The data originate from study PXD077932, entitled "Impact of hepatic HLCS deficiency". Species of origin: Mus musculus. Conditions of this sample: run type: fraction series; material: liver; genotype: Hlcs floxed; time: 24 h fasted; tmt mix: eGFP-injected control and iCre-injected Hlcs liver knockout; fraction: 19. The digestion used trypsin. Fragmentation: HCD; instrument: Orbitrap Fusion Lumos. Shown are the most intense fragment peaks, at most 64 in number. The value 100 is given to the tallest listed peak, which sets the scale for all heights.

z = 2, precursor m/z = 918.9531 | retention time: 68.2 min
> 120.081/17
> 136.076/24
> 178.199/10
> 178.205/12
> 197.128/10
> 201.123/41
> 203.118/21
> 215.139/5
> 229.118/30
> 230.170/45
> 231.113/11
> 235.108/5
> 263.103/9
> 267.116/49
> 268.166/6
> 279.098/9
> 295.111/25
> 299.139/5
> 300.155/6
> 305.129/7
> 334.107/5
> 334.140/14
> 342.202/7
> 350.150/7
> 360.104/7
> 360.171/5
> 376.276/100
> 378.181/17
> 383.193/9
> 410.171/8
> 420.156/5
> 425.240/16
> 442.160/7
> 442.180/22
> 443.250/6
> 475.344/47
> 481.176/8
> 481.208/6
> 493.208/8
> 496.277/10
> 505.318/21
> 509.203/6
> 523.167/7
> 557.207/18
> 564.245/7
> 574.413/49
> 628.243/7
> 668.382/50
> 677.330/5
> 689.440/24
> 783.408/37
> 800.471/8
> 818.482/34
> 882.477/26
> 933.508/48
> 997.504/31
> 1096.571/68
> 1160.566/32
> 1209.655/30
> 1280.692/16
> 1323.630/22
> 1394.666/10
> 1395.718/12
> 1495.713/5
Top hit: M(+15.99)FFDALYDEDVVK(+229.16)
Confidence: 99%
Modified residues: oxidation on M1 and a TMT 6/10/11-plex tag on K13
Molecular formula: C82[13C]4H126N15[15N]O26S
Calculated monoisotopic mass: 1835.8854 Da
Precursor mass error: +3.4 ppm
Intensity explained: 62%
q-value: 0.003
Precursor neutral mass: 1835.892 Da
Peak assignments: y1 (376.276) | y2 (475.344) | y3 (574.413) | y4 (689.440) | y5 (818.482) | y6 (933.508) | y7 (1096.571) | y8 (1209.655) | y9 (1280.692) | y10 (1395.718) | b2 (295.111) | b3 (442.180) | b4 (557.207) | b5 (628.243) | y5-H2O (800.471) | b2-CH4SO (231.113) | b3-CH4SO (378.181) | b4-CH4SO (493.208) | b5-CH4SO (564.245) | b6-CH4SO (677.330) | a2 (267.116) | internal FD-CO (235.108) | internal FD (263.103) | internal YD (279.098) | internal DAL (300.155) | internal FDA (334.140) | internal DED (360.104) | internal FFD (410.171) | internal FFDA (481.208) | internal YDED (523.167) | imm. F (120.081) | imm. Y (136.076) | tag ion (230.170)